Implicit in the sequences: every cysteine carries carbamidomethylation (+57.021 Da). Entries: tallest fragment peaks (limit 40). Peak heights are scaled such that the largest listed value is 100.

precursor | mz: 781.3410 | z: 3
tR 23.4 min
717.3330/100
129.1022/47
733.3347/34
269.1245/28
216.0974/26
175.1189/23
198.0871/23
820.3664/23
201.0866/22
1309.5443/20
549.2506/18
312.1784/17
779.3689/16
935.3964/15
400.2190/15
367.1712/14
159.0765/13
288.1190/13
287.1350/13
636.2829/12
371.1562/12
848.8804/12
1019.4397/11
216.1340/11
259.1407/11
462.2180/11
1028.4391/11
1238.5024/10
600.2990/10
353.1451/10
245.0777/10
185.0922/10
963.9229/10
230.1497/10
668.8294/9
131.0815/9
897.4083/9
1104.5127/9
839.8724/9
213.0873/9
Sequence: AGSAETESATKASTDN[+0.9840]SPSSKAED (confidence 99%)
Modifications: deamidation on N16
Chemical formula: C91H148N26O46
Precursor mass error: -1.3 ppm
Matched intensity: 64%
Source protein: Neuromodulin (GAP43, P17677)
Residues: 135-158
Species: Homo sapiens
Observed mass: 2341.001 Da
Residues whose order the peaks leave open: A1-S3, T6-E7, S8-K11, S13-D15, K21-D24
Ion assignments:
ion	m/z
internal SA-CO	131.0815
internal SA	159.0765
internal SP	185.0922
b3-H2O	198.0871
internal AE	201.0866
b3	216.0974
internal SK	216.1340
internal TK	230.1497
y2-H2O	245.0777
a4	259.1407
b4-H2O	269.1245
b4	287.1350
internal SAE	288.1190
y7++	367.1712
internal PSSK	400.2190
y4	462.2180
y5	549.2506
internal PSSKAE	600.2990
y6	636.2829
y7	733.3347
y8	820.3664
y17-H2O++	839.8724
y17++	848.8804
y9	935.3964
y19++	963.9229
y20-H2O++	1019.4397
y20++	1028.4391
b12	1104.5127
y12	1238.5024
y13	1309.5443

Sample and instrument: Organism: Homo sapiens. The sample: clinical group: histologically normal; time: adult; material: frontal cortex; extract: basic reversed-phase peptide fractionation; method: basic reversed-phase fractionation, LTQ Orbitrap Elite; fraction: 10. Ion dissociation was performed by HCD.